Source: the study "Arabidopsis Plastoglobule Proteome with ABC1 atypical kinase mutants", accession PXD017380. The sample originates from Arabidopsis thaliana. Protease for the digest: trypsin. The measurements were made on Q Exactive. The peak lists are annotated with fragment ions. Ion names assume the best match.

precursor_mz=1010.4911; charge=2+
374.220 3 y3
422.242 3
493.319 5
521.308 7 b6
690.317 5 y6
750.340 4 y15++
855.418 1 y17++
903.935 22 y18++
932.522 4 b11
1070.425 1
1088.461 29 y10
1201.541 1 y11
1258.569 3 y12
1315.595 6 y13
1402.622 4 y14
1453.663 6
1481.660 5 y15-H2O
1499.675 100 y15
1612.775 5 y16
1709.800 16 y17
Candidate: VGGPPLPSGGLPGT(fo)DNSDQAR
Match probability: 80%
Other contenders: VGGPPLPSGGLPGTDNS(fo)DQAR [5%]
Too few site-determining ions to place the modification firmly.
Neutral mass: 2018.968 Da